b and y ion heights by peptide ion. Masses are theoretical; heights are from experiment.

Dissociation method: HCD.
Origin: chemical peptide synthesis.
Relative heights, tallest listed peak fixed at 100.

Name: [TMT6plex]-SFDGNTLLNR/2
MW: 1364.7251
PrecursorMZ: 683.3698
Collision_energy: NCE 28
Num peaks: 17
175.12 27 y1
289.16 5 y2
317.20 18 b1
402.25 4 y3
464.27 7 b2
515.33 3 y4
579.30 100 b3
616.38 3 y5
636.32 2 b4
750.36 6 b5
787.44 91 y7
851.41 16 b6
902.47 8 y8
964.49 23 b7
1049.54 11 y9
1077.58 13 b8
1191.62 14 b9

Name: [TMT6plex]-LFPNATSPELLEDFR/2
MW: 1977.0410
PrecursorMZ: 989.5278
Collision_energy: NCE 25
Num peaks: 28
175.12 6 y1
322.19 100 y2
343.25 49 b1
437.21 8 y3
490.32 91 b2
566.26 3 y4
587.38 2 b3
679.34 2 y5
701.42 5 b4
744.87 4 y13^2
772.46 8 b5
792.43 8 y6
818.40 12 y14^2
873.50 10 b6
960.54 14 b7
1018.52 9 y8
1105.55 7 y9
1186.63 8 b9
1206.60 8 y10
1277.64 3 y11
1299.71 3 b10
1391.68 3 y12
1412.80 3 b11
1488.73 46 y13
1541.84 4 b12
1635.80 14 y14
1656.87 25 b13
1803.94 1 b14

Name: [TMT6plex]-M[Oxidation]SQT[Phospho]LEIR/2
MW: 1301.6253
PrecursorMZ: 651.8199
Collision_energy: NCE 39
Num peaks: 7
175.12 49 y1
288.20 100 y2
377.21 5 b1
417.25 8 y3
464.24 2 b2
530.33 20 y4
592.30 3 b3

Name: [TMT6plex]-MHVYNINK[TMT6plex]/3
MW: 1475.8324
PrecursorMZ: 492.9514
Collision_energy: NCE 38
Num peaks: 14
249.64 21 b2^2
299.17 13 b3^2
361.21 25 b1
376.28 23 y1
380.70 7 b4^2
437.73 14 b5^2
490.32 52 y2
498.27 100 b2
597.34 30 b3
603.40 13 y3
717.45 14 y4
760.40 4 b4
874.44 5 b5
880.51 4 y5

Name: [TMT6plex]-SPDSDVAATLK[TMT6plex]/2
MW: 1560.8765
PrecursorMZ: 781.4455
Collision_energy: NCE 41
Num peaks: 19
317.20 90 b1
376.28 78 y1
489.36 35 y2
529.28 62 b3
590.41 43 y3
616.31 7 b4
661.44 36 y4
731.34 100 b5
732.48 37 y5
830.41 28 b6
831.55 26 y6
901.45 35 b7
946.58 5 y7
972.48 26 b8
1033.61 17 y8
1073.53 13 b9
1148.64 3 y9
1186.62 5 b10
1245.69 23 y10

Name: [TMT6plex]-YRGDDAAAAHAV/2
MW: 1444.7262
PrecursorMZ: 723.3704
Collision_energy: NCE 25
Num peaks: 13
326.18 22 y3
397.22 7 y4
468.26 4 y5
560.78 17 b9^2
610.33 18 y7
629.31 99 b10^2
664.83 100 b11^2
721.38 8 b4
725.36 5 y8
836.41 21 b5
978.48 6 b7
1049.52 7 b8
1120.56 29 b9

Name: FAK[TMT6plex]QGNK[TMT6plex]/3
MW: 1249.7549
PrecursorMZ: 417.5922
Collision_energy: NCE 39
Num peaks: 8
219.11 30 b2
376.28 80 y1
490.32 53 y2
516.83 71 y5^2
547.34 100 y3
552.35 26 y6^2
576.37 27 b3
675.40 20 y4

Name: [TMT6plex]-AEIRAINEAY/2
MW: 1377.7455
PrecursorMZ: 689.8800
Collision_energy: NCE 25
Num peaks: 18
182.08 11 y1
253.12 9 y2
301.21 10 b1
382.16 2 y3
385.74 5 b5^2
430.25 36 b2
442.28 5 b6^2
496.20 3 y4
499.30 10 b7^2
543.33 4 b3
563.82 95 b8^2
599.34 100 b9^2
699.44 4 b4
836.43 2 y7
883.56 1 b6
949.51 14 y8
1078.55 4 y9
1126.64 2 b8

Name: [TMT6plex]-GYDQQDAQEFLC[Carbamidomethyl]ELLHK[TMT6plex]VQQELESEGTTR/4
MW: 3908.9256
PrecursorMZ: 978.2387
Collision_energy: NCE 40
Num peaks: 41
175.12 15 y1
276.17 3 y2
287.19 7 b1
377.21 1 y3
434.24 29 y4
450.26 29 b2
563.28 5 y5
565.28 90 b3
650.31 27 y6
693.34 59 b4
779.35 14 y7
796.08 2 y18^3
821.40 33 b5
833.77 1 y19^3
845.43 3 b17^3
867.47 29 y13^2
878.45 2 b18^3
892.44 20 y8
921.14 1 b19^3
935.99 51 y14^2
936.43 100 b6
992.54 27 y15^2
1007.46 57 b7
1021.48 15 y9
1049.08 19 y16^2
1113.60 15 y17^2
1116.56 1 b24^3
1135.52 27 b8
1149.54 17 y10
1193.62 35 y18^2
1250.16 17 y19^2
1264.56 33 b9
1277.60 21 y11
1323.69 11 y20^2
1376.67 29 y12
1388.21 5 y21^2
1411.63 10 b10
1487.76 1 y23^2
1524.72 4 b11
1733.92 5 y13
1870.98 2 y14

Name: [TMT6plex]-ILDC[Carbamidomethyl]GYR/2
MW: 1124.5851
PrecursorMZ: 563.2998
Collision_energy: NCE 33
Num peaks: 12
175.12 28 y1
338.18 1 y2
343.25 19 b1
395.20 2 y3
456.34 10 b2
555.23 100 y4
571.37 91 b3
670.26 5 y5
731.40 6 b4
783.35 14 y6
788.42 22 b5
951.48 9 b6

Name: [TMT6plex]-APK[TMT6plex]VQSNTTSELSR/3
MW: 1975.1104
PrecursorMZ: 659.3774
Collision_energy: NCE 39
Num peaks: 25
175.12 61 y1
262.15 10 y2
301.21 100 b1
375.24 34 y3
378.26 24 b3^2
398.26 2 b2
427.80 27 b4^2
491.83 31 b5^2
504.28 3 y4
535.34 9 b6^2
591.31 6 y5
592.36 16 b7^2
642.89 11 b8^2
692.36 6 y6
693.41 9 b9^2
736.93 9 b10^2
755.52 1 b3
789.94 2 y12^2
793.41 6 y7
801.45 22 b11^2
838.46 60 y13^2
857.99 4 b12^2
901.51 8 b13^2
907.45 4 y8
994.48 4 y9